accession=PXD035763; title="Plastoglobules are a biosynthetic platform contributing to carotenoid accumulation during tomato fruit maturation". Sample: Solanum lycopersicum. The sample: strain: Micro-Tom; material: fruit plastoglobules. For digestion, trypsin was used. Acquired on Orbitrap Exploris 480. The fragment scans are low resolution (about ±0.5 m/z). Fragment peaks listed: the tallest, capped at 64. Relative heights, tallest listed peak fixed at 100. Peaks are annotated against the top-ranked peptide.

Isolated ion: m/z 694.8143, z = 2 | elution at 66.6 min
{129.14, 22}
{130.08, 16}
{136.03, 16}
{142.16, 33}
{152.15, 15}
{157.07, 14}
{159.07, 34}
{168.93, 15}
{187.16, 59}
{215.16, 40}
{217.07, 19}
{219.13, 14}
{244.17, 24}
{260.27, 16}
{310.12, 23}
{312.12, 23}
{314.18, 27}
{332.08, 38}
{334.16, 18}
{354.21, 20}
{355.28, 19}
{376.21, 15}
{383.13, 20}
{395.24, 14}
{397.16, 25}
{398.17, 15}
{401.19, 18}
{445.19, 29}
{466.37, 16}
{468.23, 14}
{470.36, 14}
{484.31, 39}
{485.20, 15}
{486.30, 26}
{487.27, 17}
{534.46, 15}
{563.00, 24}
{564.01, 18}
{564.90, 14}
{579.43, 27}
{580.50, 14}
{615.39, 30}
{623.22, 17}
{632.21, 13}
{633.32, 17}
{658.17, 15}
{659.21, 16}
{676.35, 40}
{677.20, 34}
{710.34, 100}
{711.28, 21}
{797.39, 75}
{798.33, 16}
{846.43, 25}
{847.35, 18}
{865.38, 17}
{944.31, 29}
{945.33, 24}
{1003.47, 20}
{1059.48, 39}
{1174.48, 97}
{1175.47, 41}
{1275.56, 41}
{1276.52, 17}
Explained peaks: 129.14 y1-H2O+; 136.03 immonium Y; 187.16 a2+; 215.16 b2+; 310.12 y2+; 312.12 b3-H2O+; 397.16 y3+; 445.19 b4+; 484.31 y4+; 485.20 y4+ isotope; 710.34 y6+; 711.28 y6+ isotope; 797.39 y7+; 798.33 y7+ isotope; 944.31 y8+; 1059.48 y9+; 1174.48 y10+; 1175.47 y10+ isotope; 1275.56 y11+; 1276.52 y11+ isotope
Assignment: LTDDFSPESSYK
Chance of being right: 99%
Could also be: n/a
Modifications: none
Molecular formula: C61H89N13O24
Calculated mass: 1387.6143 Da
Explained intensity: 46%
Protein match: NAD(P)-binding domain-containing protein (LOC101257969, A0A3Q7GM40)
Protein positions: 255-266
Species: Solanum lycopersicum
Neutral mass: 1387.614 Da
Stretches of unproven order: P7-E8, Y11-K12